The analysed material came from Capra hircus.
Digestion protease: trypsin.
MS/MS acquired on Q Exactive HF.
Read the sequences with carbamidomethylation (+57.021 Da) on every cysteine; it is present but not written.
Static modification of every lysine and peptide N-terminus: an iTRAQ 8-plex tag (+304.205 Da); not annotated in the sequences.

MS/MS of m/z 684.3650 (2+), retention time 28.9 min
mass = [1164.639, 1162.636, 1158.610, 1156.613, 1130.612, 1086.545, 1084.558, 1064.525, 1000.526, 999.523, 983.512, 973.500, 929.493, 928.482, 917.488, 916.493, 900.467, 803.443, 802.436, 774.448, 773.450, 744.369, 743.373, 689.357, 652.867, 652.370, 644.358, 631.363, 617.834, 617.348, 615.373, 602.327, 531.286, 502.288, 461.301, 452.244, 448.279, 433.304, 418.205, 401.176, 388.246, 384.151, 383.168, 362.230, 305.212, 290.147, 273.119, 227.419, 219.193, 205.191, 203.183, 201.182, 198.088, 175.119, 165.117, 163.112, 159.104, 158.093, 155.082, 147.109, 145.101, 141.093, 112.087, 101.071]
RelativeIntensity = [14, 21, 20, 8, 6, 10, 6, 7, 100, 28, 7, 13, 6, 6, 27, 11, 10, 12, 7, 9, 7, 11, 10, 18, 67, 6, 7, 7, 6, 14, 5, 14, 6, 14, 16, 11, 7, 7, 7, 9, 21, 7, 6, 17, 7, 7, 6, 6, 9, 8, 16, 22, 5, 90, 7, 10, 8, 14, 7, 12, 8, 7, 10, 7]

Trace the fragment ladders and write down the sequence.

The precursor ion at m/z 684.3650 carries charge 2+, so its neutral mass is 1366.715 Da.

y ladder as read from the C-terminus, with water plus a proton (19.018) as the base:
y1 175.119: +156.101 = R
y2 290.147: +115.028 = D
y3 418.205: +128.058 = Q
y4 531.286: +113.081 = L/I
y5 602.327: +71.041 = A
y6 689.357: +87.030 = S
y7 802.436: +113.079 = L/I
y8 916.493: +114.057 = N
Remaining mass between the last y ion and MH+: 451.23 = M(+15.99) with the terminal +304.21

The assignment is M(ox)NLSAIQDR, and calculation gives its mass as 1366.718 Da. Telling L from I takes more than these masses.

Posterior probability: 0.99
Peak assignments:
mz,ion
101.071,imm. Q
112.087,imm. R-NH3
158.093,y1-NH3
175.119,y1
273.119,y2-NH3
290.147,y2
305.212,intact tag
401.176,y3-NH3
418.205,y3
452.244,b1
531.286,y4
602.327,y5
615.373,b3-CH4SO
652.370,parent-CH4SO^2
689.357,y6
773.450,b5-CH4SO
802.436,y7
916.493,y8